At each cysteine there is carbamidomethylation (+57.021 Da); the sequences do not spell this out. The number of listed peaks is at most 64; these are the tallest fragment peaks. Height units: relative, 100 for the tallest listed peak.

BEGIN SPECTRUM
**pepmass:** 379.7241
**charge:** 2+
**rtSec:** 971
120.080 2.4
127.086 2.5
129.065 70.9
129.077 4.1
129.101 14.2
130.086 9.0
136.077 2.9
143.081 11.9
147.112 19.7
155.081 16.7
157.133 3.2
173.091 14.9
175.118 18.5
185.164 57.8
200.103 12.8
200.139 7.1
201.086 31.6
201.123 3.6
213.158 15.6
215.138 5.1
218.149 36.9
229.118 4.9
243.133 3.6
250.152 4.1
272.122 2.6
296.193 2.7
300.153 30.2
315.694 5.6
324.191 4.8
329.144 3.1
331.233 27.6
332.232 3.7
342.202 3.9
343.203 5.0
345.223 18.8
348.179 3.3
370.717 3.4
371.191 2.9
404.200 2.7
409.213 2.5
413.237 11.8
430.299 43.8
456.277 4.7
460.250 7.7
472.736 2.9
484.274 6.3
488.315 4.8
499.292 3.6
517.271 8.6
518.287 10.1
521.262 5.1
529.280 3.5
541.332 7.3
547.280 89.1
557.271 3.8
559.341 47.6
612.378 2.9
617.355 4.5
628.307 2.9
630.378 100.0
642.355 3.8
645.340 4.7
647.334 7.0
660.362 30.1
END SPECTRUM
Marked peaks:
y_1 +K 147.112
y_2 +A 218.149
y_3 +L 331.233
y_4 +V 430.299
y_5 +E 559.341
y_6 +A 630.378
y_6^2+ 315.694
b_2 +GA 129.065
b_3 +A 200.103
b_4 +E 329.144
y_1-18 129.101
y_1-17 130.086
y_2-18 200.139
y_2-17 201.123
y_5-18 541.332
p-18^2+ 370.717
internal-AA 143.081
internal-AE-28 173.091
internal-VL-28 185.164
internal-AE 201.086
internal-VL 213.158
internal-EV 229.118
internal-AAE 272.122
internal-AEV 300.153
internal-EVL-18 324.191
internal-EVL 342.202
internal-AAEV 371.191
internal-AEVL 413.237
Best match: GAAEVLAK (0.99)
PTMs: none | Precursor error: +0.3 ppm | Share of listed intensity explained: 66% | Bond coverage: 6 of 7 | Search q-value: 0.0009 | Source protein: 3-hydroxyacyl-CoA dehydrogenase type-2 (ard-1, Q19102) | Location: 24-31 | Protein's organism: Caenorhabditis elegans | Observed mass: 757.434 Da

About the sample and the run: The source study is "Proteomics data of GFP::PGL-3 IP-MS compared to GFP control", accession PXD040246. The biological source of the sample is Caenorhabditis elegans. Enzymatic digestion was performed using trypsin. Recorded with HCD fragmentation (instrument: Orbitrap Exploris 480).